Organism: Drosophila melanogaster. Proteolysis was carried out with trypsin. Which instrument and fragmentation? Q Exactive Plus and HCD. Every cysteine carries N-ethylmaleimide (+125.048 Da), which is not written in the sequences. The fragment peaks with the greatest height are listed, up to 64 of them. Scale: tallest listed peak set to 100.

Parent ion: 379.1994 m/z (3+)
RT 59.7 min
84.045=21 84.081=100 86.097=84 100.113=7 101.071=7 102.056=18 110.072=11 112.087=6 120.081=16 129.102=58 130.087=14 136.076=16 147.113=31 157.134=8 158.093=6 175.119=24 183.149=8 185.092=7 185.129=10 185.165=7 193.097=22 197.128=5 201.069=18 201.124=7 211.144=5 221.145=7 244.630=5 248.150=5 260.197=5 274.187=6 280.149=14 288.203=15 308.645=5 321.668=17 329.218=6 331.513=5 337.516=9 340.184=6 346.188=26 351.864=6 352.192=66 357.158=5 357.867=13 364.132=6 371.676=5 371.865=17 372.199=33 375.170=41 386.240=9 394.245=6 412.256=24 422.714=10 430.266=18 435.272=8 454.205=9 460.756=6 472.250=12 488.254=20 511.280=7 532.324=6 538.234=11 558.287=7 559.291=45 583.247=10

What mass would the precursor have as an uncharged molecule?
The calculation (m/z − 1.00728) × 3 returns 1134.576 Da.

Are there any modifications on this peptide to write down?
Yes, as follows: oxidation on M5.

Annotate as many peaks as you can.
m/z 84.081: imm. K-NH3
m/z 86.097: imm. L/I
m/z 129.102: y1-H2O
m/z 559.291: y4
m/z 375.170: y2
m/z 147.113: y1
m/z 412.256: b4-H2O
m/z 488.254: y3
m/z 430.266: b4
m/z 280.149: y4++
m/z 130.087: y1-NH3
m/z 357.867: parent-CH4SO+++
m/z 329.218: b3
m/z 211.144: b2-NH3
m/z 357.158: y2-H2O
m/z 244.630: y3++

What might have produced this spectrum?
* KVTTM[Oxidation]ALCK, probability 0.99

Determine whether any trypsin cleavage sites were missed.
Uncut after K1; total 1.